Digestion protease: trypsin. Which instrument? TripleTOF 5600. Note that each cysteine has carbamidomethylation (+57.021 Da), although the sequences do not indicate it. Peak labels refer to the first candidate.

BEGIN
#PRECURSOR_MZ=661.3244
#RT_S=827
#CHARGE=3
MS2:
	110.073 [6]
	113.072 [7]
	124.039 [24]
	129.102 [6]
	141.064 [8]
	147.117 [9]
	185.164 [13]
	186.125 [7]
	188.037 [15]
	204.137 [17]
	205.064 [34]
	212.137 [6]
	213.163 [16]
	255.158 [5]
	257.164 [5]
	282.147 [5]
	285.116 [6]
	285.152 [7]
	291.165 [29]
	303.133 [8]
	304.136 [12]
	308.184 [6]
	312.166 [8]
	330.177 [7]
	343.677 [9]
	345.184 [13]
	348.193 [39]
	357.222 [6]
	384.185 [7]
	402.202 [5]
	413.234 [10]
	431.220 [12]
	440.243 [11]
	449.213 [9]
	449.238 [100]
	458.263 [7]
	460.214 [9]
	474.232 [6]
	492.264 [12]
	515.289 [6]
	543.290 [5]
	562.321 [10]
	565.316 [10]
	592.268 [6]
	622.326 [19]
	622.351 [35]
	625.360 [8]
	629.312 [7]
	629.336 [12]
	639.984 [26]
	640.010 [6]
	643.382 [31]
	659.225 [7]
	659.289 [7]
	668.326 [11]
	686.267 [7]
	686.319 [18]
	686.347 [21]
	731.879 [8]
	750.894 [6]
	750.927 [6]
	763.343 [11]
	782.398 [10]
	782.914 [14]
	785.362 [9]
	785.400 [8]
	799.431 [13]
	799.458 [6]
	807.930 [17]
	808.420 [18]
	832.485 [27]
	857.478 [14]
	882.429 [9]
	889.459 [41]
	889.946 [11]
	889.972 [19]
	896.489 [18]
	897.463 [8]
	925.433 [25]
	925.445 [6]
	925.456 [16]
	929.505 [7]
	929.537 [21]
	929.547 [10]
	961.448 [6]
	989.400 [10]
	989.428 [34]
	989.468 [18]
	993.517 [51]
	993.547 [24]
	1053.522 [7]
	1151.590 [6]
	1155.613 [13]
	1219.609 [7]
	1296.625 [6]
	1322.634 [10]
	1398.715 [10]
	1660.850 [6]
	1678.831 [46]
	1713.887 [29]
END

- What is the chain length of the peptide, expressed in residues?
  Peptide length = 18 residues.

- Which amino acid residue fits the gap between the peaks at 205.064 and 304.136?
  For a gap of 99.072, the match is valine (V), with residue mass 99.068.

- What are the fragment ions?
  492.264	y4+
629.312	y5+ +H
686.347	y6+ +G
343.677	y6++
799.431	y7+ +I
896.489	y8+ +P
993.517	y9+ +P
1219.609	y11+ +PE
731.879	y13++ +SR
782.398	y14++ +T
1678.831	y15+ +D
889.459	y16++ +V
205.064	b2+ +GM(ox)
304.136	b3+ +V
763.343	b7+
989.428	b9+ +PE
592.268	b11++ +PP
1296.625	b12+ +I
257.164	y2-NH3+
357.222	y3-CH4SO+
565.316	y5-CH4SO+
622.351	y6-CH4SO+
832.485	y8-CH4SO+
440.243	y8-NH3++
929.537	y9-CH4SO+
1155.613	y11-CH4SO+
1660.850	y15-H2O+
1713.887	y16-CH4SO+
141.064	b2-CH4SO+
925.433	b9-CH4SO+
668.326	b13-H2O++
961.448	a9+
639.984	parent-CH4SO+++
345.184	TSR internal
460.214	DTSR internal
110.073	immonium H
889.972	y16++ isotope

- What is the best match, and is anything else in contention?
  GM(ox)VDTSRPEPPIGHAM(ox)VR, probability 99%

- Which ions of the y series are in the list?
  y4, y5, y6, y7, y8, y9, y11, y13, y14, y15 and y16.